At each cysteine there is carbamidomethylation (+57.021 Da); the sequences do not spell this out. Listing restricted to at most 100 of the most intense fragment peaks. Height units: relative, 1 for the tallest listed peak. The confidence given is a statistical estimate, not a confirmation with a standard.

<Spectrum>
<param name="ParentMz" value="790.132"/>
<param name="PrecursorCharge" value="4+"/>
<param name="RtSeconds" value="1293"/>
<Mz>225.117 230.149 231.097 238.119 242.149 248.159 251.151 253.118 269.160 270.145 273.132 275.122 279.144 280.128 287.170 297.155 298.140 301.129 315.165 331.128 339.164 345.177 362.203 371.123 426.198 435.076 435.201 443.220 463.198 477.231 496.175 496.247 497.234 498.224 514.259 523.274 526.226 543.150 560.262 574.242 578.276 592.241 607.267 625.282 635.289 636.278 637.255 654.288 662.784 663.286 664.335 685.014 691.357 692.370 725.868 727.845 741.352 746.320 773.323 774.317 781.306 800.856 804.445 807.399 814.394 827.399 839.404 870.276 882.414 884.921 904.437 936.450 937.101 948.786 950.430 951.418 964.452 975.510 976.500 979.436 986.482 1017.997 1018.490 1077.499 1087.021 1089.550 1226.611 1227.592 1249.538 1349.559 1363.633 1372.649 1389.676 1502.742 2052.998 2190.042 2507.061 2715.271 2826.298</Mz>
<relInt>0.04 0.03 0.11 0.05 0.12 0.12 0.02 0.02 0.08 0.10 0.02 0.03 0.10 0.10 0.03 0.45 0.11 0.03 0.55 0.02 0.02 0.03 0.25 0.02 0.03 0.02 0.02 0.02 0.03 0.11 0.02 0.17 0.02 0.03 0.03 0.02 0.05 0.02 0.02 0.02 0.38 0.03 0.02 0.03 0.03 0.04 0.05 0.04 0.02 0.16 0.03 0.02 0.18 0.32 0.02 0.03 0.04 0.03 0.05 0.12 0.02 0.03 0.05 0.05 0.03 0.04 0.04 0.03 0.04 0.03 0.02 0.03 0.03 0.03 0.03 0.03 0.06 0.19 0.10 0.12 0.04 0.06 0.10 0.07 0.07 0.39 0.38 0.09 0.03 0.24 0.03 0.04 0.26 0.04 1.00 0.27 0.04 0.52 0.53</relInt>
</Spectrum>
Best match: NSIQAETSHHPSTQHLYHNGNLITDNTK (99%)
PTMs: none
Chemical formula: C133H205N43O47
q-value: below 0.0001
From protein: DNA damage-inducible protein 1 (SMACR_01698, A0A8S8ZYK0)
Protein positions: 33-60
Species: Sordaria macrospora
Precursor neutral mass: 3156.499 Da
Marked peaks: y2 (248.159), y3 (362.203), y4 (477.231), y5 (578.276), y6 (691.357), y7 (804.445), y9 (975.510), y10 (1089.550), y11 (1226.611), y12 (1389.676), y13 (1502.742), y18 (2052.998), y18^3+ (685.014), y19 (2190.042), y24 (2715.271), b3 (315.165), b4 (443.220), b5 (514.259), b16^2+ (884.921), y2-18 (230.149), y3-17 (345.177), y5-18 (560.262), y18-18^2+ (1017.997), y18-17^2+ (1018.490), y19-17^2+ (1087.021), y25-17 (2826.298), b3-18 (297.155), b3-17 (298.140), b4-17 (426.198), b5-18 (496.247), b5-17 (497.234), b6-18 (625.282), b9-18 (950.430), b9-17 (951.418), a3 (287.170), int(ET) (231.097), int(IQ) (242.149), int(HL) (251.151), int(YH-28) (273.132), int(HH) (275.122), int(YH) (301.129), int(PSTQHL) (664.335)

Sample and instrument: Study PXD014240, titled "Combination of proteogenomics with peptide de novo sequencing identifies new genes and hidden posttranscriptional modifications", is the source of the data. Organism of origin: Sordaria macrospora. Sample conditions: strain: R19027 (wild type); genotype: wild type; genome: PRJNA391581; material: mycelium; time: 7 days; medium: BMM liquid medium; method: trypsin digestion, pH 8. Cleaved with trypsin.